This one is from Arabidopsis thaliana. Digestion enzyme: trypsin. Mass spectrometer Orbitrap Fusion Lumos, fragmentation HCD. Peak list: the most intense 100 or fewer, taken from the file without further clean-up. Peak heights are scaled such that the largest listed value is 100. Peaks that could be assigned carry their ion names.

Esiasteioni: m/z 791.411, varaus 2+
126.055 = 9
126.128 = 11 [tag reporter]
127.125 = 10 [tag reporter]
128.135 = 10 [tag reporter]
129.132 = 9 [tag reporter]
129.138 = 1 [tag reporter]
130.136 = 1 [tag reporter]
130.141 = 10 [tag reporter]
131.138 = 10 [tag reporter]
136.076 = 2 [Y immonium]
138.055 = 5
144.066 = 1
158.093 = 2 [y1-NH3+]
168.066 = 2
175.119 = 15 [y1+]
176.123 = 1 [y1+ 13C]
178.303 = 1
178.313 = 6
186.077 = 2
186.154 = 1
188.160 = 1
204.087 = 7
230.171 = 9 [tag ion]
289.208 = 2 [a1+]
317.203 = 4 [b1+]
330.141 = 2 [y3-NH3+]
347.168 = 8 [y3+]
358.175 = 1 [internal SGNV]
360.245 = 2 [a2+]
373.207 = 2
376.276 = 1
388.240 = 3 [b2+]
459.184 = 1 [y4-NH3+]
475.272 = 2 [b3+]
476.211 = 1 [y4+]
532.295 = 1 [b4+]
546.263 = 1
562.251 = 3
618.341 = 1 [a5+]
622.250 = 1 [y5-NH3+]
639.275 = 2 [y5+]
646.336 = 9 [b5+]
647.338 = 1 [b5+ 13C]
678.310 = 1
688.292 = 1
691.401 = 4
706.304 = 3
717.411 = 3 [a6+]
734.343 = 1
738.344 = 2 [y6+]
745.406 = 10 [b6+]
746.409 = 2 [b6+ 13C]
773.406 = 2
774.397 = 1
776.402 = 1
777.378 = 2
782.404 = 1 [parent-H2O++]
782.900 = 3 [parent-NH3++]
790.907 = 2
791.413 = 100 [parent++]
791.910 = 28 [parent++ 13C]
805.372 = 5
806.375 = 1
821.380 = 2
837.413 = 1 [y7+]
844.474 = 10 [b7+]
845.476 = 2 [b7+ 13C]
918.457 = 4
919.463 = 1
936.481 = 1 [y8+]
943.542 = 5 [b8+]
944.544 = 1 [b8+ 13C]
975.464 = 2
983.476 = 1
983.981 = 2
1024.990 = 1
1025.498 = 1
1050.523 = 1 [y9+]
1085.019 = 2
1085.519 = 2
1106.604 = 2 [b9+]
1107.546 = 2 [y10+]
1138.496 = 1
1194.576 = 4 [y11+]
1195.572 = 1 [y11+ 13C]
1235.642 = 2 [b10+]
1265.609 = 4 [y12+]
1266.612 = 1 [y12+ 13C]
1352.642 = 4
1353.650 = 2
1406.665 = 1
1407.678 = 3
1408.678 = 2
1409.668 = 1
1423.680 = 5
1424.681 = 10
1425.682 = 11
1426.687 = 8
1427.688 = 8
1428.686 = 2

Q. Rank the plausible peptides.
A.
- (tmt)-SASGNVVVYEGDR (prob. 0.99)

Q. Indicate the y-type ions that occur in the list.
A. y1, y3, y4, y5, y6, y7, y8, y9, y10, y11 and y12.

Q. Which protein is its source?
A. Protein disulfide isomerase-like 1-1 (PDIL1-1, Q9XI01), residues 456 to 468; number of other genes with the same peptide: 5.

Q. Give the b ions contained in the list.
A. b1, b2, b3, b4, b5, b6, b7, b8, b9 and b10.

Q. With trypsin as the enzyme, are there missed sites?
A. The peptide contains none.